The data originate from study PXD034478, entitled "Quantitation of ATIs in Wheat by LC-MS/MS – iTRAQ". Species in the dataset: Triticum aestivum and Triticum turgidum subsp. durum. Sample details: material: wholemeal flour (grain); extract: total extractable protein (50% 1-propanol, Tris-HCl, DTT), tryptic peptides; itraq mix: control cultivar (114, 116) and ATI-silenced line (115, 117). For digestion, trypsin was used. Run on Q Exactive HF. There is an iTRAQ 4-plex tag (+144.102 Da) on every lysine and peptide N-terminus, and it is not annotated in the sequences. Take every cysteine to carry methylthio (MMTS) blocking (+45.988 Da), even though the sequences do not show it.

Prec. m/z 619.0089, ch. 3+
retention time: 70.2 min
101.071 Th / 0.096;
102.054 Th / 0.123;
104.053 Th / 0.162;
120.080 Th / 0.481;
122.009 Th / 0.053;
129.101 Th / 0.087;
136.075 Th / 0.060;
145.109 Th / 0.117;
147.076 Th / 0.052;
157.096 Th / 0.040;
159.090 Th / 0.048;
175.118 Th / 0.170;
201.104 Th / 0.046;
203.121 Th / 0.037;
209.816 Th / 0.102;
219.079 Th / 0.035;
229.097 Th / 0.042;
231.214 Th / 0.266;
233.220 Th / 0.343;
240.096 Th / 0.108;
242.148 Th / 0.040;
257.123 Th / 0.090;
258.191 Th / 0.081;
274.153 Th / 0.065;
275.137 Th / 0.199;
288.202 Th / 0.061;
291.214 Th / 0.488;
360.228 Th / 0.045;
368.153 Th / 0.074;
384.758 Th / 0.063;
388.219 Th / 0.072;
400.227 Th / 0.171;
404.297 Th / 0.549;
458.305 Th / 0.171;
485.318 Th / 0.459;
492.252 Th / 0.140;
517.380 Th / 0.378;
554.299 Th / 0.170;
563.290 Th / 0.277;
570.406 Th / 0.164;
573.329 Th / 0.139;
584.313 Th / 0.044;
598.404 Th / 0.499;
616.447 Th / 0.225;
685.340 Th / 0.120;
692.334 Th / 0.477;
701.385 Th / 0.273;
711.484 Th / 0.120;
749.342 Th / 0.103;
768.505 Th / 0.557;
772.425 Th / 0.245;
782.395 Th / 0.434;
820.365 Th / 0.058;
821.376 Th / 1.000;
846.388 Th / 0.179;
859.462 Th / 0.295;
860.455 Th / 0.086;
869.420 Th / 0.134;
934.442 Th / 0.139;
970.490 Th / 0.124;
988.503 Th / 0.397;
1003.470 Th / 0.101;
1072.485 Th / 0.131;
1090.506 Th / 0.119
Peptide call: EFAAEEISSMVLIK, probability 0.99
Mods: only the fixed ones; Chemical formula: C78[13C]6H139N17[15N]2O25S; Precursor mass error: -0.2 ppm
Assignments:
291.214  y1
404.297  y2
517.380  y3
616.447  y4
274.153  b1
492.252  b3
563.290  b4
692.334  b5
821.376  b6
573.329  y9-H2O 2+
1003.470  b8-H2O
1090.506  b9-H2O
102.054  immonium E
104.053  immonium M
120.080  immonium F
145.109  tag ion
Probably mixed in: LVAGLLGVESAQDAVIR (3+), giving y1 175.118, y2 288.202, y4 458.305, b4 485.318, b5 598.404, b6 711.484, b7 768.505, y7 772.425, y8 859.462, y9 988.503